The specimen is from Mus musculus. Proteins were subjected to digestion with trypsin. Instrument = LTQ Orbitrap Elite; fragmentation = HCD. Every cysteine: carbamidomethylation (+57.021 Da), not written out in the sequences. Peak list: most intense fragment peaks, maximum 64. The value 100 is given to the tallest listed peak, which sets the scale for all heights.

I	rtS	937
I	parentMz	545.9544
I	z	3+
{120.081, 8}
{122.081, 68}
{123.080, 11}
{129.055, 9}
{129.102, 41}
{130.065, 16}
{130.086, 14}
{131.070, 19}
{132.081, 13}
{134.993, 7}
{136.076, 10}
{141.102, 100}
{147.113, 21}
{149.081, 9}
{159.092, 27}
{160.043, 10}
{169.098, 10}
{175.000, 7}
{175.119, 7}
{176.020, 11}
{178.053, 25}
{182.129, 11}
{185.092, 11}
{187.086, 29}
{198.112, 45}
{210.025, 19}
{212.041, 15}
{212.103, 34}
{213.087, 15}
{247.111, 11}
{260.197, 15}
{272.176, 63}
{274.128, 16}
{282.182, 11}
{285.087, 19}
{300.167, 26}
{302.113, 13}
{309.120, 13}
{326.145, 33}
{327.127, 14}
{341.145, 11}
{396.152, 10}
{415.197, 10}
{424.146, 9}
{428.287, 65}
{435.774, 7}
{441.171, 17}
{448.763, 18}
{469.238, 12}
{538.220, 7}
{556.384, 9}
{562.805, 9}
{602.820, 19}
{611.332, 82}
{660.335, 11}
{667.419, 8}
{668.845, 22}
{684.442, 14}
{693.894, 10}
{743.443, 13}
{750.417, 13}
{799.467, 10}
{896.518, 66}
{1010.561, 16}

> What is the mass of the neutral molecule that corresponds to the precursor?
1634.841 Da, from (m/z − 1.00728) × 3.

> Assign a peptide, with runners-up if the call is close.
LWDPNNPDQKPALK 0.99

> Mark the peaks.
y11++ at 611.332; y8 at 896.518; y4 at 428.287; a2 at 272.176; y1-H2O at 129.102; internal PNN at 326.145; immonium W at 159.092; b2 at 300.167; y12++ at 668.845; y1 at 147.113; y11-NH3++ at 602.820; y8++ at 448.763; internal DPNN at 441.171; y9 at 1010.561; y2 at 260.197; y6 at 684.442; internal DPN at 327.127; y1-NH3 at 130.086; internal PDQK at 469.238; internal PAL at 282.182; internal PDQ at 341.145; y12-NH3++ at 660.335; y7 at 799.467; b3 at 415.197; y10++ at 562.805; y5 at 556.384; y6-NH3 at 667.419

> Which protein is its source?
Telomerase-binding protein EST1A (Smg6, P61406), residues 454 to 467.

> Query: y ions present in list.
y1, y2, y4, y5, y6, y7, y8, y9, y10, y11 and y12.

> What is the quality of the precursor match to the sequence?
Theoretical m/z 545.9545; mass error -0.2 ppm.